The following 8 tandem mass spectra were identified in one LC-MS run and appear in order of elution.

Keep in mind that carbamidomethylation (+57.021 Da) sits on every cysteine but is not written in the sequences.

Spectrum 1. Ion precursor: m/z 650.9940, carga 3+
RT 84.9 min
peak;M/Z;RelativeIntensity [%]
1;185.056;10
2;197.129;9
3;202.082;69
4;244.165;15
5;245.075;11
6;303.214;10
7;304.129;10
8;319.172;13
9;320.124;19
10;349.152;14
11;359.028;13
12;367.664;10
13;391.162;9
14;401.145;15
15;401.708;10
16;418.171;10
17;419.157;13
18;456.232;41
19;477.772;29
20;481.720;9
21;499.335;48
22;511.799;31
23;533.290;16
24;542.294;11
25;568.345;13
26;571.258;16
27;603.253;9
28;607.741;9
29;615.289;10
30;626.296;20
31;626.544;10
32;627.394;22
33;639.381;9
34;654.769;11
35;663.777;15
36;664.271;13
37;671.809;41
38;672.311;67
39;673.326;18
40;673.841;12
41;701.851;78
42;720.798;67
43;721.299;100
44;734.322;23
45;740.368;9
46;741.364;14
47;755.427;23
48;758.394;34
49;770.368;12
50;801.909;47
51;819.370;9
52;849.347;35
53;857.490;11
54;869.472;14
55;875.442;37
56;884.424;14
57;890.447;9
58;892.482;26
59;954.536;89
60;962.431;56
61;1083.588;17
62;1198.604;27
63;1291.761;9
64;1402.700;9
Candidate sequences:
1. SNFSLGFDEPTEQPVRK 0.99
Fragment annotation: y8 (954.536), y12 2+ (701.851), b2 (202.082), y4 (499.335), y14 2+ (801.909), y15 2+ (875.442), y13 2+ (758.394), y8 2+ (477.772), y10 (1198.604), y5 (627.394), int(GFD) (320.124), y9 (1083.588), y9-H2O 2+ (533.290), b3 (349.152), b4-NH3 (419.157), y7 (857.490), y9 2+ (542.294), b4-H2O (418.171), b2-NH3 (185.056), y2 (303.214), y12 (1402.700)

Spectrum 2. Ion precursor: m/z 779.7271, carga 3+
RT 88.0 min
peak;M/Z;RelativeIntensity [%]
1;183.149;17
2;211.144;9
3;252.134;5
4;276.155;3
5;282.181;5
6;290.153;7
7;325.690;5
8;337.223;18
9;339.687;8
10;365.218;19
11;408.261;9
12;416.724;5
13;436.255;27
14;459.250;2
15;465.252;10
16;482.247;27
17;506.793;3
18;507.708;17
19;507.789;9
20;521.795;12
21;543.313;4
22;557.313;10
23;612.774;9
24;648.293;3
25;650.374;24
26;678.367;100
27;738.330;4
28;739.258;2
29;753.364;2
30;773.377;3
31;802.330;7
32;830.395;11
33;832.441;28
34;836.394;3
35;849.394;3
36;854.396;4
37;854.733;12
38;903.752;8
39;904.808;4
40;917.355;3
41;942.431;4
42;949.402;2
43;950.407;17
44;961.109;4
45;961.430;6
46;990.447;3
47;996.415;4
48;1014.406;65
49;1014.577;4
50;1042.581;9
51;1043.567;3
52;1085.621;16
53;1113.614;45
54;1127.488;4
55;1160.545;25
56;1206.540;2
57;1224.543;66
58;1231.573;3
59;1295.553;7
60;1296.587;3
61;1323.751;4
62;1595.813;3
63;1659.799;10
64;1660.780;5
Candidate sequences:
1. RGPGNPVPGPLAPLPDYM(ox)SEEK 0.99
Fragment annotation: b7 (678.367), y10 (1224.543), y8 (1014.406), b12 (1113.614), b9 (832.441), int(PGPLA) (436.255), b5 (482.247), y10-CH4SO (1160.545), a7 (650.374), int(PGPL) (365.218), y8-CH4SO (950.407), int(PL-CO) (183.149), y8 2+ (507.708), a12 (1085.621), b11 2+ (521.795), y15 2+ (830.395), y15 (1659.799), b12 2+ (557.313), b10 2+ (465.252), y10 2+ (612.774), int(PL) (211.144), b11 (1042.581), b7 2+ (339.687), y6 (802.330), b6 2+ (290.153), int(PGP) (252.134), int(PLA) (282.181), b9 2+ (416.724), a11 (1014.577), y9 (1127.488), b14 (1323.751), y6-CH4SO (738.330), y7 (917.355), y11 2+ (648.293), y2 (276.155), y13 2+ (753.364), int(PDYM(ox)SE) (739.258), y10-H2O (1206.540)

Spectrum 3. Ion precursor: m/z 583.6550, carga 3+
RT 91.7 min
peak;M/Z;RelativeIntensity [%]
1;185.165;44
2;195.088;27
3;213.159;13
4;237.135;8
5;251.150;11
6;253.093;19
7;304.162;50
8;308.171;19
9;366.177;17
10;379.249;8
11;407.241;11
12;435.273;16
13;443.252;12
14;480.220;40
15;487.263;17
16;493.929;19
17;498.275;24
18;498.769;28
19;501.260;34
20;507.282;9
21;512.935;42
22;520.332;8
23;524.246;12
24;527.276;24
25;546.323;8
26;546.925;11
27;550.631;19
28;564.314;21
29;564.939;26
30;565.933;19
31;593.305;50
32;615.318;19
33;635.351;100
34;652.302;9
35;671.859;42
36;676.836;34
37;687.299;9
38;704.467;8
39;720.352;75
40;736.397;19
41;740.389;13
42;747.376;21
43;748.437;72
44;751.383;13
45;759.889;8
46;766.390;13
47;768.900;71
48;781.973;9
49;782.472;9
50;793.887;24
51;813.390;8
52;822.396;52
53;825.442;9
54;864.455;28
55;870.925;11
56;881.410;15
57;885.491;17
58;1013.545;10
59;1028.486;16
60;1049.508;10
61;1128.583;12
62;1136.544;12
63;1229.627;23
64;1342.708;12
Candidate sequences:
1. VIGHLTDQHLAEFLR 0.99
Fragment annotation: y5 (635.351), y6 (748.437), y13 2+ (768.900), a2 (185.165), y11 2+ (671.859), y13 3+ (512.935), b9 2+ (501.260), b8 (864.455), y8-NH3 2+ (498.769), int(GH) (195.088), y8-H2O 2+ (498.275), y10 (1229.627), y4 (564.314), y10 2+ (615.318), y14 3+ (550.631), int(IGH) (308.171), b7 (736.397), y12 3+ (493.929), y7 (885.491), y3 (435.273), y12 2+ (740.389), b2 (213.159), y11 (1342.708), y9 (1128.583), y7 2+ (443.252), b4 (407.241), int(HL) (251.150), y8 (1013.545), y8 2+ (507.282), y14 2+ (825.442), b5 (520.332), y13-H2O 2+ (759.889)

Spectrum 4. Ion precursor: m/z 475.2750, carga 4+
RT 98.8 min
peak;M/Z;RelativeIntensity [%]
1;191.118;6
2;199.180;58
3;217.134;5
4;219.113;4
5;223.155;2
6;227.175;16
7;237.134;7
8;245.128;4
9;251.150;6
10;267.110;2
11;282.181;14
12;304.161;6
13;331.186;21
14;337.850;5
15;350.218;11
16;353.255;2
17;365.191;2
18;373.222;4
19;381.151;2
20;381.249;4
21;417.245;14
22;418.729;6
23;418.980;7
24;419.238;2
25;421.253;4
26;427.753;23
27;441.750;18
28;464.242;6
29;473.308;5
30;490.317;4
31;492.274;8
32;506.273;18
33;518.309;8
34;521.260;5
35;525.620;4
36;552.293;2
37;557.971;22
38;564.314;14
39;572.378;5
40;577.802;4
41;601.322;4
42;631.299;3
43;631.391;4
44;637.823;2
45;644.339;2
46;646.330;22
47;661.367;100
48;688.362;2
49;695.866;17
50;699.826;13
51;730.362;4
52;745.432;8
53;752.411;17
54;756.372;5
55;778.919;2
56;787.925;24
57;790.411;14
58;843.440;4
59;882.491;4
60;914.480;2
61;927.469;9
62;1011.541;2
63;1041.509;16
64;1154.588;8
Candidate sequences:
1. LLPAIVHINHQ(deam)PFLER 0.99
Fragment annotation: y5 (661.367), a2 (199.180), y13 2+ (787.925), y10 2+ (646.330), y14 3+ (557.971), y5 2+ (331.186), y11 2+ (695.866), y12 2+ (752.411), y8 (1041.509), b2 (227.175), int(LPA) (282.181), y3 (417.245), y6 (790.411), y4 (564.314), int(IVH) (350.218), y7 (927.469), int(PAIVH) (518.309), y9 (1154.588), y14 4+ isotope (418.980), int(VH) (237.134), int(HI) (251.150), y2 (304.161), y14 4+ (418.729), y7 2+ (464.242), y8 2+ (521.260), int(PF-CO) (217.134), y9 2+ (577.802), int(AIVH) (421.253), int(PAIVHI) (631.391), int(PF) (245.128), y13 3+ (525.620), int(PAIV) (381.249), int(HI-CO) (223.155), int(NHQ(deam)) (381.151), y10-NH3 2+ (637.823), y13-H2O 2+ (778.919), int(HQ(deam)) (267.110), int(HIN) (365.191), y5-NH3 (644.339)

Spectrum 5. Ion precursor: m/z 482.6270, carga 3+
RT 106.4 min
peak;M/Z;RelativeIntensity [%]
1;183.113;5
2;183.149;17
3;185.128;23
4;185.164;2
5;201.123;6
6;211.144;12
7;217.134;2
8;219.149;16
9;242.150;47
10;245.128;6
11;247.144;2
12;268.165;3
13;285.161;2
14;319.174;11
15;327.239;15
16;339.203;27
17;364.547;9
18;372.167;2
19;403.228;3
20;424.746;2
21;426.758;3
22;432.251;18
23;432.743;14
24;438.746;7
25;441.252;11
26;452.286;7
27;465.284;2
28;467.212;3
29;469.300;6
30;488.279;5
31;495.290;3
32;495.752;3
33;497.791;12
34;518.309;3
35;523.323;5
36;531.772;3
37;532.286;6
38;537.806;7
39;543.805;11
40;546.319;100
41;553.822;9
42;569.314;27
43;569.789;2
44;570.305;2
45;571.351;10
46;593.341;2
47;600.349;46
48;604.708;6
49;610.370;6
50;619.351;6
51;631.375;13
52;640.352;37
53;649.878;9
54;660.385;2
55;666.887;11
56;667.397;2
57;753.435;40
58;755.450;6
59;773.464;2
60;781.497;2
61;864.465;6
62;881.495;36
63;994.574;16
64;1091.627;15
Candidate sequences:
1. LAGLPLQLAHLGSR 0.99
Fragment annotation: y10 2+ (546.319), b3 (242.150), y7 (753.435), y6 (640.352), y8 (881.495), int(PLQ) (339.203), y5 (569.314), b2 (185.128), y4 (432.251), int(LP-CO) (183.149), y9 (994.574), y10 (1091.627), y12 2+ (631.375), int(LP) (211.144), y9 2+ (497.791), y13 2+ (666.887), y3 (319.174), y8 2+ (441.252), b5 (452.286), y10-NH3 2+ (537.806), y8-NH3 (864.465), int(PLQLA) (523.323), int(GLP) (268.165), int(PLQLAH) (660.385), y5 2+ (285.161)

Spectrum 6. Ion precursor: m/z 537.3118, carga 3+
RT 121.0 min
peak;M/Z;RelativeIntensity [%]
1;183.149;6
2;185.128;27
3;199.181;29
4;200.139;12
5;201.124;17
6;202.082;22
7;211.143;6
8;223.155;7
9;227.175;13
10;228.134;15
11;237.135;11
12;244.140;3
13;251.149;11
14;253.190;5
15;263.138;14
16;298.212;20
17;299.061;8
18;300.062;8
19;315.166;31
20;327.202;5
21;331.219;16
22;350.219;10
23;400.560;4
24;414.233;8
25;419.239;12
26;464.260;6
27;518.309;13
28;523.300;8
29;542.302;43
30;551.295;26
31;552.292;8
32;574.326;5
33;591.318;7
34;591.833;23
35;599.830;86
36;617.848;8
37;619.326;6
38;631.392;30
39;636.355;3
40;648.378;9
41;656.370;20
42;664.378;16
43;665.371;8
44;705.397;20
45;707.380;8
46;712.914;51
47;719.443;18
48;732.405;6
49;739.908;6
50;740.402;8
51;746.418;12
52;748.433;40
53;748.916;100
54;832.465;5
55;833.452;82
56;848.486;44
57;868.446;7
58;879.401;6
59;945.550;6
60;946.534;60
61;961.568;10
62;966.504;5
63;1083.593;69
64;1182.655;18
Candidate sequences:
1. ISNIVHISN(deam)LVRPF 0.99
Fragment annotation: y13 2+ (748.916), y7 (833.452), y9 (1083.593), y8 (946.534), y9 2+ (542.302), b3 (315.166), y5 (631.392), y10 2+ (591.833), int(SN) (202.082), y12 2+ (705.397), y10 (1182.655), b2 (201.124), b6 (664.378), int(NI) (228.134), y2 (263.138), y4 (518.309), y6 (746.418), int(NI-CO) (200.139), y3 (419.239), int(VH) (237.135), int(HI) (251.149), int(IVH) (350.219), y11 2+ (648.378), int(SNIV) (414.233), y13-NH3 2+ (740.402), int(HI-CO) (223.155), y13-H2O 2+ (739.908), int(NIVH) (464.260), int(NIV) (327.202)

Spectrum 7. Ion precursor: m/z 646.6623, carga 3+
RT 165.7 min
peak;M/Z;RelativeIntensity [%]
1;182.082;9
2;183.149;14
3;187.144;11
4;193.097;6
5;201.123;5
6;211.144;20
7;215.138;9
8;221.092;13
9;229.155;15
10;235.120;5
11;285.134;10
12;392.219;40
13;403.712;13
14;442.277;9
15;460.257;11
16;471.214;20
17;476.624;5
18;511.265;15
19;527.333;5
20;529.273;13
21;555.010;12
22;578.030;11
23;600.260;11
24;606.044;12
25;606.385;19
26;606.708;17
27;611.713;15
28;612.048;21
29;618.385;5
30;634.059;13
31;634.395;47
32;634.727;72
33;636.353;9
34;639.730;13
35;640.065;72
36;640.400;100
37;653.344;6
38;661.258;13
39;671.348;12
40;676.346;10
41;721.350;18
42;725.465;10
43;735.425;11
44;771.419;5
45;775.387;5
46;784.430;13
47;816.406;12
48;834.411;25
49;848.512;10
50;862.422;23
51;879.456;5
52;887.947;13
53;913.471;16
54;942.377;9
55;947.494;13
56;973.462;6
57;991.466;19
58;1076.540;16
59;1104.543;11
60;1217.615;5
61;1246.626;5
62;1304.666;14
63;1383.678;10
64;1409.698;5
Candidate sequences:
1. YGLYHSLLEWFHPLY 0.99
Fragment annotation: y3 (392.219), b7 (834.411), y6 (862.422), int(WFH) (471.214), y7 (991.466), b9 (1076.540), y4-H2O (511.265), y10 (1304.666), y14 2+ (887.947), b2 (221.092), b8 (947.494), y4 (529.273), b7-H2O (816.406), int(EWFH) (600.260), y8 (1104.543), y5 (676.346), y1 (182.082), a2 (193.097), y7-H2O (973.462), y9 (1217.615), b11 (1409.698)

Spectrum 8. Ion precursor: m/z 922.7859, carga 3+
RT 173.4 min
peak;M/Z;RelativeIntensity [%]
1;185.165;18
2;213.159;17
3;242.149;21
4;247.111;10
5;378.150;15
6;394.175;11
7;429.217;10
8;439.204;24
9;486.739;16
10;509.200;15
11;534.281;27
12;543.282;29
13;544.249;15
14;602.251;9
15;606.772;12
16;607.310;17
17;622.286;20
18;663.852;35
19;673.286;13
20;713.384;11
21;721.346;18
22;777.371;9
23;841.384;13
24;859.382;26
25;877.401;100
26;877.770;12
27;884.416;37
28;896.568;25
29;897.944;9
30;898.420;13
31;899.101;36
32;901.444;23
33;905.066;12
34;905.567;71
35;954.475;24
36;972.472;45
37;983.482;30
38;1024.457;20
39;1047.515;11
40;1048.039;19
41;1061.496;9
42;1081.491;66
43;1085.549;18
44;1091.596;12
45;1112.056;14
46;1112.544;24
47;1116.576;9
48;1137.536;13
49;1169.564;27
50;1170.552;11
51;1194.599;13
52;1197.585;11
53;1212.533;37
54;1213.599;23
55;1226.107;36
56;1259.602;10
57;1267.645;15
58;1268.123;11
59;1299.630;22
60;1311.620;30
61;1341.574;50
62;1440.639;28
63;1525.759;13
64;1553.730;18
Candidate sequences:
1. SPMLDESVIIQLVEMGFPMDACRK 0.90
2. PSMLDESVIIQLVEMGFPMDACRK 0.05
The order of two neighbouring residues is in doubt.
Fragment annotation under the best match: y7 (877.401), y9 (1081.491), y11 (1341.574), b9 (972.472), y10 (1212.533), y21 2+ (1226.107), y12 (1440.639), y20 2+ (1169.564), y4 (534.281), b8 (859.382), y16 2+ (954.475), y7 2+ (439.204), b11 (1213.599), int(IQ) (242.149), y8 (1024.457), int(VI-CO) (185.165), b10 (1085.549), y13 (1553.730), int(VI) (213.159), b5 (544.249), y19 2+ (1112.056), y14 2+ (841.384), b6 (673.286), y10 2+ (606.772), y18 2+ (1047.515), b4 (429.217), y15 2+ (897.944), y13 2+ (777.371)

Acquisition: The sample derives from Homo sapiens. How were the ions fragmented? By HCD.